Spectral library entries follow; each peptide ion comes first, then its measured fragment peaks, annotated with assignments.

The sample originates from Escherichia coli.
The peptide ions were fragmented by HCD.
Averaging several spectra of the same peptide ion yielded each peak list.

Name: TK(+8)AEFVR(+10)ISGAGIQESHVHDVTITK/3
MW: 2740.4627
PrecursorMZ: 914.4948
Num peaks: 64
90.095 11
93.045 9
101.071 22 immonium Q
110.072 100 immonium H
129.102 42 y1-H2O
130.066 9
130.087 23 y1-NH3
137.117 12
143.118 34
145.061 20
147.113 35 y1
167.093 17
171.113 9
173.129 70
183.113 12
185.128 19
186.088 14 GAG internal
216.098 14 SGA internal
230.150 23 y2-H2O
240.135 30 ISG-H2O internal
248.161 74 y2
253.093 17
258.109 10
258.145 14 ISG internal
271.177 20
273.120 40 SGAG internal
298.176 9
358.209 29
361.245 16 y3
369.249 19
435.199 19
462.293 23 y4
498.292 13
499.720 9
502.233 10
548.286 9
561.361 16 y5
566.256 9
576.252 11
593.287 11
595.345 15
609.780 15
629.380 12
657.315 12
676.390 13 y6
688.354 11 y12-H2O^2+
688.845 17 y12-NH3^2+
700.831 14
705.294 9
758.359 11
782.409 14 y14^2+
813.448 40 y7
816.330 13
833.356 10
846.440 9 y16^2+
867.396 11
887.401 11
889.956 9 y17^2+
912.514 18 y8
966.466 10
998.435 11
1049.581 10 y9
1136.604 13 y10
1265.649 12 y11
Confidence: confident, 99%